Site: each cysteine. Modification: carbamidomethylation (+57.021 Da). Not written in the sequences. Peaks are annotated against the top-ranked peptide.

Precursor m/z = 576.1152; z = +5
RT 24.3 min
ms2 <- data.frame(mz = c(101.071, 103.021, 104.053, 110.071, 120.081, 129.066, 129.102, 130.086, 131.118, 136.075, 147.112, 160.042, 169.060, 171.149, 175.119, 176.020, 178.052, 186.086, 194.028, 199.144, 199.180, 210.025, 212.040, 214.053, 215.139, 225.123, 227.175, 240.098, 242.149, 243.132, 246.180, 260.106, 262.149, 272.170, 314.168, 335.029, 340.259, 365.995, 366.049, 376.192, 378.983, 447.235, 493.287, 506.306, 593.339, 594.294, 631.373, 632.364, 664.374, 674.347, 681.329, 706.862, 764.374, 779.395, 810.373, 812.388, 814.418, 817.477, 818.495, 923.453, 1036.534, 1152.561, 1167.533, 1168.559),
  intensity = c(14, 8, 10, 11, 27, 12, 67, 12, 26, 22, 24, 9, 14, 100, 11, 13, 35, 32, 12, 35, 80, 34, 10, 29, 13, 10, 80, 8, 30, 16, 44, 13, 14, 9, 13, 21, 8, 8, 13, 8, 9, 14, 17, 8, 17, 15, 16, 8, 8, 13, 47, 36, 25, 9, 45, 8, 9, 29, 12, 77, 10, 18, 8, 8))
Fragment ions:
immonium Q	101.071
immonium H	110.071
y1-H2O	129.102
y1-NH3	130.086
y1	147.112
b2-NH3	225.123
b2	242.149
y9-H2O++	506.306
y5	631.373
y7	817.477
Assignment: LQQELVQVTHEREEQLVSVDQLKK
Match confidence: 60%
Other possibilities: none in contention

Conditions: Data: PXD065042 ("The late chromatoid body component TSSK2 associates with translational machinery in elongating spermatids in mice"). The sample was taken from Mus musculus. Experimental condition: strain: C57BL/6; material: testis lysate; treatment: anti-TSSK2 immunoprecipitation; extract: co-immunoprecipitation on Protein G beads. Digestion: trypsin. Acquired on Q Exactive HF with HCD.